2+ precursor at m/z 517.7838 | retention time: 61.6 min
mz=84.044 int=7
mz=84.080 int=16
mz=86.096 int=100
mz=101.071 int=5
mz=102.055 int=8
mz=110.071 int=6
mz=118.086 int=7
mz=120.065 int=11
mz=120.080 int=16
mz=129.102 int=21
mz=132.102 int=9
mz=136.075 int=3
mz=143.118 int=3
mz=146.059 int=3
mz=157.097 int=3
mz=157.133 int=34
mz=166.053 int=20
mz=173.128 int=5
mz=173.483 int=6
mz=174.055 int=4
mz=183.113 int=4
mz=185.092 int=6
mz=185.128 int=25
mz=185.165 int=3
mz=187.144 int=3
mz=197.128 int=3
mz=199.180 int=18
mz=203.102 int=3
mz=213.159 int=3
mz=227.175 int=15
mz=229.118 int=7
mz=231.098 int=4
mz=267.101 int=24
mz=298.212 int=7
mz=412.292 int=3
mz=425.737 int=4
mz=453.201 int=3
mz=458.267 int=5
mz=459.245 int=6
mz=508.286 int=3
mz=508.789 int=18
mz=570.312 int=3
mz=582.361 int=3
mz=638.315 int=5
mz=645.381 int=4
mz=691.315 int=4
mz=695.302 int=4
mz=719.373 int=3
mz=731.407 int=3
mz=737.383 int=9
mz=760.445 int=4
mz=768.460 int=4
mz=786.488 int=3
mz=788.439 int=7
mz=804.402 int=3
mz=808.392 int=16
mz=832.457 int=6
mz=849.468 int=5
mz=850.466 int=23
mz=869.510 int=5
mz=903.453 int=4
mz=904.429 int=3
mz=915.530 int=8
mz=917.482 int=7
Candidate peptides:
#1 ILIGGQSVTM[Oxidation] - 98%
Monoisotopic mass: 1033.5478 Da
Error: +5.1 ppm
Intensity explained: 41%
Bonds covered: 5 of 9
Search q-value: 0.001
From protein: Fatty acid CoA ligase Acsl3 (ACSL3, O95573)
Location: 528-537
Measured neutral mass: 1033.553 Da
Stretches of unproven order: G4-Q6, S7-V8
Fragment matches: 86.096 -> imm. L/I, 267.101 -> y2, 166.053 -> y1, 199.180 -> a2, 808.392 -> y8, 227.175 -> b2, 102.055 -> y1-64, 84.044 -> imm. Q-17, 869.510 -> b9, 101.071 -> imm. Q, 768.460 -> b8, 903.453 -> y9-18, 695.302 -> y7, 582.361 -> b6, 453.201 -> y4, 203.102 -> y2-64

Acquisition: The sample under study is from Homo sapiens. Sample conditions: run type: fraction series; strain: SK-N-MC expressing HLA-A*02:01; material: cells; health: Ewing sarcoma; treatment: interferon gamma; dose: 100 IU/mL; time: 24 h; extract: HLA class I peptides (bb7.2 immunoprecipitation); fraction: 2. No digest: the peptides were measured without adding a protease. The instrument was Orbitrap Fusion, and the fragmentation method was HCD.